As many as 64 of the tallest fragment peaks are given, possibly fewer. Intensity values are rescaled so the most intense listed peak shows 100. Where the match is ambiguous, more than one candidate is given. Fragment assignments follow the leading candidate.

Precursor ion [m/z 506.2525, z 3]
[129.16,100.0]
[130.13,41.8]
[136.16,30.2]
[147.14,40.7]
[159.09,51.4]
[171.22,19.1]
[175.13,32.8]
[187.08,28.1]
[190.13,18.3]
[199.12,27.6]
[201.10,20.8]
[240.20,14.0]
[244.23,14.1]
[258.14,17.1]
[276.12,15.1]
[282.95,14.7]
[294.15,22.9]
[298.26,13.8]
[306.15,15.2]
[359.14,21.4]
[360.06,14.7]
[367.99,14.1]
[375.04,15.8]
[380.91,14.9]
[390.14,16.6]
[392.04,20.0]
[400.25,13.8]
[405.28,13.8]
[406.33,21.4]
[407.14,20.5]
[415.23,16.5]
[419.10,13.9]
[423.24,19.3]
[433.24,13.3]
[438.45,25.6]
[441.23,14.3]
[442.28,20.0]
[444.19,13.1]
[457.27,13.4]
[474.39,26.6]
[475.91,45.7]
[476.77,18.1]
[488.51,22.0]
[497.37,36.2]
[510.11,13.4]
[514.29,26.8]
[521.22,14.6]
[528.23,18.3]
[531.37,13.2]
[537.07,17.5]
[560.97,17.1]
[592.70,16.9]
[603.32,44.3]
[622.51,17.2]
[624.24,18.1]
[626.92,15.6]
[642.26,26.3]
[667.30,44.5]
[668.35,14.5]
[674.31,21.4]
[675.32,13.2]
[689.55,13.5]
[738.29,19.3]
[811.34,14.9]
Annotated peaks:
y1-18: 129.16
y1: 147.14
b2-17: 199.12
y2-18: 258.14
y2: 276.12
b7^2: 390.14
y3: 423.24
y7^2: 438.45
b4: 444.19
b9^2: 474.39
b6: 642.26
y5: 667.30
y5 M+1: 668.35
y6: 738.29
Likeliest peptide: KSVEPTHAPFM[Oxidation]EK
Estimated confidence: 0.99
Modified residues: oxidation on M11; Chemical formula: C67H105N17O21S; Share of listed intensity explained: 29%; Cleavages seen: 8 of 12; Protein match: Microtubule-actin cross-linking factor 1, isoforms 6/7 (Macf1, Q69ZZ9); Protein positions: 2864-2876; Organism: Mus musculus

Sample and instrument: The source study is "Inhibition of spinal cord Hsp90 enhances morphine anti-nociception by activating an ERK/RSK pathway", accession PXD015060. Organism: Mus musculus. Sample conditions: material: spinal cord lysate; extract: SDS-PAGE gel slice, in-gel trypsin digest. Spectra from Orbitrap Fusion Lumos. Expect fragment mass errors of up to 0.5 m/z.